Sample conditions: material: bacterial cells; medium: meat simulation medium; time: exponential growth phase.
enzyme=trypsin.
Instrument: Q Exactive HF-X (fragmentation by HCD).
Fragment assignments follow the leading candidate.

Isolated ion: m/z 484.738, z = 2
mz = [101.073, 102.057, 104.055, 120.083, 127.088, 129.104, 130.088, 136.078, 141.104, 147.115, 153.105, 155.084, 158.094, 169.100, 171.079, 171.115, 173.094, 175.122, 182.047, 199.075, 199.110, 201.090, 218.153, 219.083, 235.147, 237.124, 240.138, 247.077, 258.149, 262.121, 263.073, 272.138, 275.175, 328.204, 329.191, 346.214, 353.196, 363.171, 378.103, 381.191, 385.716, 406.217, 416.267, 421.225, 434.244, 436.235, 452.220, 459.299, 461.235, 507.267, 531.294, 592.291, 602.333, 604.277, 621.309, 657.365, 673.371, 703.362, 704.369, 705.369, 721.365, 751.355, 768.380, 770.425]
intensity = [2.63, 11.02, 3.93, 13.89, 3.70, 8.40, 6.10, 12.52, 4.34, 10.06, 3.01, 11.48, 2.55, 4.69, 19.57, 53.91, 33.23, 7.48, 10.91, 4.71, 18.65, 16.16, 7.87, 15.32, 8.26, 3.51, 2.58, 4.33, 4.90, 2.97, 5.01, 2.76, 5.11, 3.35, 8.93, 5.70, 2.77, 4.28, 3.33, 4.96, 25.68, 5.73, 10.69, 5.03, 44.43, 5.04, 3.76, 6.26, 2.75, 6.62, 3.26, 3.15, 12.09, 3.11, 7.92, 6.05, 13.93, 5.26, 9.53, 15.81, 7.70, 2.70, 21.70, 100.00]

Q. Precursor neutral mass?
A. 967.461 Da, i.e. (m/z − 1.00728) × 2.

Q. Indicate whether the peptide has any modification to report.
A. No reportable modification.

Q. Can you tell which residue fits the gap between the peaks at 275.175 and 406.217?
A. The residue mass of methionine (M) is 131.040, which matches the gap of 131.042.

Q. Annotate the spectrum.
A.
imm. Q: 101.073
imm. E: 102.057
imm. M: 104.055
imm. F: 120.083
y1-H2O: 129.104
y1-NH3: 130.088
y1: 147.115
a2: 173.094
b2: 201.090
y2-NH3: 258.149
y2: 275.175
FNT internal: 363.171
y3: 406.217
y4: 507.267
y5: 621.309
y6-NH3: 751.355
y6: 768.380

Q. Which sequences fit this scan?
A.
  AEFNTMQK, probable, 90%
Apparently also in the isolation window: TPPAADQLR, charge 2, m/z 484.77; its peaks: y1 175.122, b2 199.110, y3 416.267, y4 531.294, y5 602.333, y6 673.371, y7 770.425